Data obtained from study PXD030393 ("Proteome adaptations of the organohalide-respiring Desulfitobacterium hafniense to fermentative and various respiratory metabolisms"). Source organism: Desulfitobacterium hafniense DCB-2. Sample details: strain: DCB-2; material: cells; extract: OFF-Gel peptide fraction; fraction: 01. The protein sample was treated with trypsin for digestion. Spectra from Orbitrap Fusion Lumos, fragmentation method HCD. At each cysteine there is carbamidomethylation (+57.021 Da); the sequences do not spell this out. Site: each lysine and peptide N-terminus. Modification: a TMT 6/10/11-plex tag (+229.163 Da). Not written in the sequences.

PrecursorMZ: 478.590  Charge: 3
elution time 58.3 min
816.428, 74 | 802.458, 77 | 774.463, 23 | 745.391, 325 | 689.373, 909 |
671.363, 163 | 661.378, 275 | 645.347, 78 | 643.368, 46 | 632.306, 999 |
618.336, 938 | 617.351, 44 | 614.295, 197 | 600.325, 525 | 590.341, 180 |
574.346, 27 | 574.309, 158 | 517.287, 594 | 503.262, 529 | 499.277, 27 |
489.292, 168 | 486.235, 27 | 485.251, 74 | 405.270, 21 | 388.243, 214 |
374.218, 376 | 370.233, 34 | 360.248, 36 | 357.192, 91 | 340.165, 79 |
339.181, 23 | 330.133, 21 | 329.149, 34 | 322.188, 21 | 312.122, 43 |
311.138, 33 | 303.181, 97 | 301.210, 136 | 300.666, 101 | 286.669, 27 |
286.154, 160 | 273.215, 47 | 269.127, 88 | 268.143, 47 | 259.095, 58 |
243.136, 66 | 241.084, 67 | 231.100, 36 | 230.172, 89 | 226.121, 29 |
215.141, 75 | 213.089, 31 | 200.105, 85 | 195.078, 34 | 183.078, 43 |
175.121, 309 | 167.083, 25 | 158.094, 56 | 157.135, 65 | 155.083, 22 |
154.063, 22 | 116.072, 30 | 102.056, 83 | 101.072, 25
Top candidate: ASETAIEEAQR
Reliability: 99%
Competing matches: none in contention
Calculated mass: 1432.7361 Da; Share of listed intensity explained: 89%; Bond coverage: 10 of 10; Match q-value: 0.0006; Protein match: Glutamate synthase (NADPH), homotetrameric (Dhaf_3501, B8FQ58); Location: 30-40; Organism: Desulfitobacterium hafniense; Measured neutral mass: 1432.748 Da; Specificity: one end was not made by the enzyme; Order taken from the database: none
Peak identities: {"y5": 632.306, "b4": 618.336, "b5": 689.373, "b3": 517.287, "y4": 503.262, "b4-H2O": 600.325, "y3": 374.218, "y6": 745.391, "y1": 175.121, "a5": 661.378, "b2": 388.243, "y5-H2O": 614.295, "a4": 590.341, "a3": 489.292, "b5-H2O": 671.363, "y2-NH3": 286.154, "b1": 301.210, "y2": 303.181, "y3-NH3": 357.192, "intact tag": 230.172, "int AQ": 200.105, "immonium E": 102.056, "b6": 802.458, "int IE-CO": 215.141, "y4-H2O": 485.251, "y7": 816.428, "int EE-H2O": 241.084, "int IE": 243.136, "int EE": 259.095, "y1-NH3": 158.094, "a1": 273.215, "int EEA-H2O": 312.122, "int ET": 231.100, "a2": 360.248, "b2-H2O": 370.233, "int EAQ": 329.149, "int EAQ-H2O": 311.138, "int ET-H2O": 213.089, "y4-NH3": 486.235, "b3-H2O": 499.277, "immonium Q": 101.072, "a6": 774.463, "int EEA": 330.133}